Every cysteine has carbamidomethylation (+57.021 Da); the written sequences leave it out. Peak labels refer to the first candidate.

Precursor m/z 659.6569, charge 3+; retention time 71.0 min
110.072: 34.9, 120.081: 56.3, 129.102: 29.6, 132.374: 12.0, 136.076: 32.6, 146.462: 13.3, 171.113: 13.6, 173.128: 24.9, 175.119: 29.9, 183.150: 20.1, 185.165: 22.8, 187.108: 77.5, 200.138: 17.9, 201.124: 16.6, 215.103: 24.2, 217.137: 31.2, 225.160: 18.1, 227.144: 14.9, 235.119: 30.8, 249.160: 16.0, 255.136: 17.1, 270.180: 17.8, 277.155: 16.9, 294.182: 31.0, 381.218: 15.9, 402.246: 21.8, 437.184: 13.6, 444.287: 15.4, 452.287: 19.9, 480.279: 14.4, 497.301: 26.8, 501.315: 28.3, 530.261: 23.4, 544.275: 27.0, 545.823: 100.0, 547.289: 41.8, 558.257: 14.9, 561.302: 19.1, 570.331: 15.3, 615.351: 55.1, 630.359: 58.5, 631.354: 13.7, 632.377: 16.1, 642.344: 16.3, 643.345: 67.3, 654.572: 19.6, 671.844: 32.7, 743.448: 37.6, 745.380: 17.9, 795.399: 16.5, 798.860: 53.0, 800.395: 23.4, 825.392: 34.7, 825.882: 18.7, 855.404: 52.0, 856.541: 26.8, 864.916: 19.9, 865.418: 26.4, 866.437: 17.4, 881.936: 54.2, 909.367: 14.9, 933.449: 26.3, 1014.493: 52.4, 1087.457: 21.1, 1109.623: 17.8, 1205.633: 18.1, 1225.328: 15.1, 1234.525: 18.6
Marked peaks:
175.12  y1 +R
402.25  y3 +VQ
501.32  y4 +V
630.36  y5 +E
743.45  y6 +L
1205.63  y10
671.84  y11^2 +H
745.38  y12^2 +F
825.39  y13^2 +C
881.94  y14^2 +I
215.10  b2 +DV
1087.46  b9
1234.53  b10 +F
187.11  a2
110.07  Imm-H
120.08  Imm-F
Leading candidate: DVICFHAEDFLEVVQR
Assignment confidence: secure
PTMs: only the fixed ones | Elemental formula: C88H133N23O27S | Calculated monoisotopic mass: 1975.9462 Da | Error: +1.4 ppm | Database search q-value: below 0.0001 | From protein: Lysine-specific demethylase RSBN1L (RSBN1L, Q6PCB5) | Residues: 607-622 | Precursor neutral mass: 1975.949 Da | Residues the ladder does not order: D1-V2, A7-D9, V14-Q15

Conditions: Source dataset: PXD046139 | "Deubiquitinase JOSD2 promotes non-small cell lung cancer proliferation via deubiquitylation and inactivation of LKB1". Sample source (organism): Homo sapiens. Sample details: material: cell lysate affinity pull-down. Enzyme: trypsin. Acquired on Q Exactive Plus with HCD.